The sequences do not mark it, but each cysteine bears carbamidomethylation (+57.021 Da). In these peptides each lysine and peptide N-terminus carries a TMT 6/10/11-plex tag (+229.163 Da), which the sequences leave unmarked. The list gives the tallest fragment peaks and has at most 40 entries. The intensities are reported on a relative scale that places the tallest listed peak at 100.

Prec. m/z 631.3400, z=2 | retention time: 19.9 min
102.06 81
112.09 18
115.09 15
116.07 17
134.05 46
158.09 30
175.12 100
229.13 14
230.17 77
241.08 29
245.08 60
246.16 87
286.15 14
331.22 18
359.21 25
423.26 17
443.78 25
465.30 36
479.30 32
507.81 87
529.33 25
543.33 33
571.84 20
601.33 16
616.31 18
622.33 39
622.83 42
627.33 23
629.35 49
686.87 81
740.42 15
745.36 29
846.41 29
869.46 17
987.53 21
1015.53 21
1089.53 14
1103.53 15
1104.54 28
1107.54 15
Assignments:
m/z 175.12: y1
m/z 359.21: b1
m/z 616.31: b3
m/z 745.36: b4
m/z 846.41: b5
m/z 158.09: y1-17
m/z 286.15: y2-17
m/z 331.22: a1
m/z 622.33: precursor-18(2+)
m/z 102.06: E immonium
m/z 112.09: R-17 immonium
m/z 230.17: intact tag
m/z 622.83: precursor-18(2+) isotope
Match: EQEETIQR
Assignment confidence: very likely, 85%
Modifications: only the fixed ones | Chemical formula: C49[13C]4H89N14[15N]O20 | Theoretical neutral mass: 1260.6513 Da | Mass error: +11.2 ppm | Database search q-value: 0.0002 | From protein: Syntaxin-5 (Stx5, Q8K1E0) | Precursor neutral mass: 1260.665 Da | Order taken from the database: Q2-E3, I6-Q7

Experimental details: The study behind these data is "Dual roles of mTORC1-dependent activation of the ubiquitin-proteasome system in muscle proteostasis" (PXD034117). The biological material was derived from Mus musculus. Conditions of this sample: material: skeletal muscle. Enzyme: trypsin. The measurements were made on Q Exactive HF.